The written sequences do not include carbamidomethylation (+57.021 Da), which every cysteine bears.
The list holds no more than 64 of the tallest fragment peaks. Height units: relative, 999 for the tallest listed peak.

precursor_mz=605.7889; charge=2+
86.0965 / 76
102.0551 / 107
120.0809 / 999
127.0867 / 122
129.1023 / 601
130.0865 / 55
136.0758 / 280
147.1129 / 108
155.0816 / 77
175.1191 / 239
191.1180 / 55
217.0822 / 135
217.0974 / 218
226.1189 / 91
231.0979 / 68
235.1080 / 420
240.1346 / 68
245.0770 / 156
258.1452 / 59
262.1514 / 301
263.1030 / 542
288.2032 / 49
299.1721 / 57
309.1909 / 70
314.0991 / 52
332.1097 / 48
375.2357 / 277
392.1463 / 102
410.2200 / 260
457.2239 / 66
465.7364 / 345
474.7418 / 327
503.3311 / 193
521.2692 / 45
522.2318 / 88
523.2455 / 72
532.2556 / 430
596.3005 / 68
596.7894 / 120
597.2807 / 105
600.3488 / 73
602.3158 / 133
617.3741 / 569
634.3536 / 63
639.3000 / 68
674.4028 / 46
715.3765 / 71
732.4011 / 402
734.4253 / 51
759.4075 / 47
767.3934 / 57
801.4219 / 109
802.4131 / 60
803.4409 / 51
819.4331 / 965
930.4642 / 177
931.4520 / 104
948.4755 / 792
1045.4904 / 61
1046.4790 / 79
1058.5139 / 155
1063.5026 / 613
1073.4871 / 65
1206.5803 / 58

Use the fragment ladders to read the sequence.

The precursor ion (m/z 605.7889, charge 2+) has a neutral mass of 1209.563 Da.

y series, C-terminal residue first, counted from water plus a proton (19.018):
y1 175.1191: +156.1013 = R
y2 262.1514: +87.0323 = S
y3 375.2357: +113.0843 = L/I
y4 503.3311: +128.0954 = K
y5 617.3741: +114.0430 = N
y6 732.4011: +115.0270 = perhaps D
y7 819.4331: +87.0320 = S
y8 948.4755: +129.0424 = E
y9 1063.5026: +115.0271 = D
Spacing between the final y ion and MH+: 147.07 = F

Here is the b series, read from the N-terminus and starting from a proton (1.007):
b2 263.1030: +262.0957 = maybe D + F, or M + M; order not shown
b3 392.1463: +129.0433 = E

Sequence with mass gaps: FDES[115.0270 Da]NKLSR. L stands for leucine or isoleucine, which have the same mass.

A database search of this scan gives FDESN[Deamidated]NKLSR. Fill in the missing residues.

115.0270 = N[Deamidated] (calculated 115.027)
The peptide's calculated mass is 1209.563 Da.

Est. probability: 0.98
Annotation:
y1	175.1191
y2	262.1514
y3	375.2357
y4	503.3311
y5	617.3741
y5²⁺	309.1909
y6	732.4011
y7	819.4331
y7²⁺	410.2200
y8	948.4755
y8²⁺	474.7418
y9	1063.5026
y9²⁺	532.2556
b2	263.1030
b3	392.1463
y5-NH3	600.3488
y6-NH3	715.3765
y7-H2O	801.4219
y7-NH3	802.4131
y8-H2O	930.4642
y8-H2O²⁺	465.7364
y9-H2O	1045.4904
y9-NH3	1046.4790
y9-H2O²⁺	523.2455
a2	235.1080
p-H2O²⁺	596.7894
p-NH3²⁺	597.2807
internal ES	217.0822
internal DE	245.0770
internal DES-H2O	314.0991
internal DES	332.1097
L/I immonium	86.0965
E immonium	102.0551
F immonium	120.0809
y8-H2O M+1	931.4520